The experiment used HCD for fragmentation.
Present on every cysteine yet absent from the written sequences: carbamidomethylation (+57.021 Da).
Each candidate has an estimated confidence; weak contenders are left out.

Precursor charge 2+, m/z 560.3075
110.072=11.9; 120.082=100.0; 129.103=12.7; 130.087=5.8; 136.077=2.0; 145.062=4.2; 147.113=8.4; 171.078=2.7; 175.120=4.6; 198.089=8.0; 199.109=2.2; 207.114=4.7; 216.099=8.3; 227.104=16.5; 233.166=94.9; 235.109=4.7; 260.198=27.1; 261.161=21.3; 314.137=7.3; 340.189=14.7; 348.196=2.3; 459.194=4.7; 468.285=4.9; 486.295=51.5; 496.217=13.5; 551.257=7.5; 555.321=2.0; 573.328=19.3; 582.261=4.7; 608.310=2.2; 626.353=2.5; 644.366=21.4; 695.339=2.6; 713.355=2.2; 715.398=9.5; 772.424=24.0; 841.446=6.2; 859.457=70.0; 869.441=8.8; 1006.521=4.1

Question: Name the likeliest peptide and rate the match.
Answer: LFSGAASPELK, confident, 99%

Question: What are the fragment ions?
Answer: 120.082: imm(F); 233.166: a2; 859.457: y9; 486.295: y4; 260.198: y2; 772.424: y8; 644.366: y6; 261.161: b2; 573.328: y5; 227.104: PE internal; 340.189: PEL internal; 129.103: y1-H2O; 715.398: y7; 147.113: y1; 216.099: SGA internal; 198.089: SGA-H2O internal; 314.137: SPE internal; 841.446: y9-H2O; 130.087: y1-NH3; 468.285: y4-H2O; 235.109: FS internal; 207.114: FS-CO internal; 145.062: SG internal; 1006.521: y10; 626.353: y6-H2O; 348.196: b3; 199.109: PE-CO internal; 555.321: y5-H2O

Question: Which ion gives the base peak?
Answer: m/z 120.082 is identified as imm(F), representing the immonium ion of phenylalanine.